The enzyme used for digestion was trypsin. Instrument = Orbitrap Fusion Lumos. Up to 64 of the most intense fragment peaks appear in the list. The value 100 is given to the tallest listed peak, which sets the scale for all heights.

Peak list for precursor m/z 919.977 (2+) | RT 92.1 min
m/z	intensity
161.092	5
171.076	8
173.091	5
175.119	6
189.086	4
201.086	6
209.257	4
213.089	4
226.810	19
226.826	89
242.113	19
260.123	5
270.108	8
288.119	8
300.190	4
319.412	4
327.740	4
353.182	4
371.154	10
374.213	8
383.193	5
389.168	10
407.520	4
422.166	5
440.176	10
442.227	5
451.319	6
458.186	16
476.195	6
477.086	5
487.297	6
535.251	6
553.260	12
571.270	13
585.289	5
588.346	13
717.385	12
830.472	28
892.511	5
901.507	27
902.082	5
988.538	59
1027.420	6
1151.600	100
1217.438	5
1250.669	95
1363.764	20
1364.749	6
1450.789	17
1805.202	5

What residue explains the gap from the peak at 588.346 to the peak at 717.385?
The gap comes to 129.039. The residue that fits is glutamate (E), residue mass 129.043.

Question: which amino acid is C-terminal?
Arginine (R).

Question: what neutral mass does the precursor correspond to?
The neutral mass is 1837.939 Da, from (m/z − 1.00728) × 2.

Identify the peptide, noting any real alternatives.
STAESIVYSALETLAQR (prob. 99%)

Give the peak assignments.
161.09: a2
171.08: b2-H2O
173.09: internal TA
175.12: y1
189.09: b2
201.09: internal AE
242.11: b3-H2O
260.12: b3
270.11: internal AES-H2O
288.12: internal AES
300.19: internal SIV
371.15: b4-H2O
374.21: y3
389.17: b4
458.19: b5-H2O
476.20: b5
487.30: y4
571.27: b6-H2O
588.35: y5
717.39: y6
830.47: y7
901.51: y8
988.54: y9
1151.60: y10
1250.67: y11
1363.76: y12
1450.79: y13

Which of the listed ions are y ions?
y1, y3, y4, y5, y6, y7, y8, y9, y10, y11, y12 and y13.

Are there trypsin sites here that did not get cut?
Zero missed sites.

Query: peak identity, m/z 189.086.
m/z 189.086 is assigned as b2, that is, the first 2 residues (ST), charge 1+.